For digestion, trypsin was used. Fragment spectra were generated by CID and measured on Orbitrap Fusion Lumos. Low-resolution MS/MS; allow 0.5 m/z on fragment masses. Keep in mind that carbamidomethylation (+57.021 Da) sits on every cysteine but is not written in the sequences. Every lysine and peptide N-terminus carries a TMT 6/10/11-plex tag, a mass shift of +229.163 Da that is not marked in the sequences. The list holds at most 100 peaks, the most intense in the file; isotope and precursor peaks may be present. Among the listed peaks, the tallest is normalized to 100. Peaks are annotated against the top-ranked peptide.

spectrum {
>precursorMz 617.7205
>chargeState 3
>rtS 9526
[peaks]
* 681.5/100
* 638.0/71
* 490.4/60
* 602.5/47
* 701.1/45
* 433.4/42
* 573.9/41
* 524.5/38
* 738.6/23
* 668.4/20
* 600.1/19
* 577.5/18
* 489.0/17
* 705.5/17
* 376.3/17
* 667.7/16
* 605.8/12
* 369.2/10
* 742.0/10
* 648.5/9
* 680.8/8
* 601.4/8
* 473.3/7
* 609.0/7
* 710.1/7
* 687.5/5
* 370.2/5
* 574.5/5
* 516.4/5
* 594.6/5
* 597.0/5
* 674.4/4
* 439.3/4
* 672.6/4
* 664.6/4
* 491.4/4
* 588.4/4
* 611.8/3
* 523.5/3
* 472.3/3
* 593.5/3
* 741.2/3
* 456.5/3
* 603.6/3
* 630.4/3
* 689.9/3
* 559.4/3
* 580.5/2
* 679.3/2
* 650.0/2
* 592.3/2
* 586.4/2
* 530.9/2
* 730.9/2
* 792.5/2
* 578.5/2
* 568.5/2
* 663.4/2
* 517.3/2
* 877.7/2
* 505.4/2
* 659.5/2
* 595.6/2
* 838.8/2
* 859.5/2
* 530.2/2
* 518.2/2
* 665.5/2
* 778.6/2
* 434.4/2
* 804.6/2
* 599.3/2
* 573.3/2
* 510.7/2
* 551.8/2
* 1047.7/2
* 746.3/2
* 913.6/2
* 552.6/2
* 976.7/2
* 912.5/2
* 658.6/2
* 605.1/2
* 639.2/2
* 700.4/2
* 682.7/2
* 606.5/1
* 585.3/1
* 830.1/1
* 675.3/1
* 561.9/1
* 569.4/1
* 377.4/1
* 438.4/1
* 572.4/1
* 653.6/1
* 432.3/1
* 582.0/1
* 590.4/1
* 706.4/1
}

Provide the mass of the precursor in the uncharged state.
Multiplying (m/z − 1.00728) by 3 gives a neutral mass of 1850.140 Da.

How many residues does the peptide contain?
It contains 16 residues.

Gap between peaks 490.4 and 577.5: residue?
gap=87.1; residue=serine (S); residue mass=87.0

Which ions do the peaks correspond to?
{"376.3": "y1", "433.4": "y2", "490.4": "y3", "577.5": "y4", "648.5": "y5", "705.5": "y6", "601.4": "y12(2+)", "650.0": "y13(2+)", "456.5": "b2", "877.7": "b7", "489.0": "b8(2+)", "524.5": "b9(2+)", "573.9": "b10(2+)", "602.5": "b11(2+)", "638.0": "b12(2+)", "681.5": "b13(2+)", "738.6": "b15(2+)", "472.3": "y3-18", "473.3": "y3-17", "559.4": "y4-18", "630.4": "y5-18", "687.5": "y6-18", "701.1": "b14-18(2+)", "377.4": "y1+i", "434.4": "y2+i", "491.4": "y3+i", "578.5": "y4+i", "706.4": "y6+i"}

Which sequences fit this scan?
LLPPGAVVAVGASGGK 99%

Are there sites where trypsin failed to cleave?
No.

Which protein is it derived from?
Cytoplasmic tRNA 2-thiolation protein 1 (CTU1, Q7Z7A3), residues 47 to 62.

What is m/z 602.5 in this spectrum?
That's b11(2+) at m/z 602.5, in other words the first 11 residues (LLPPGAVVAVG), charge 2+.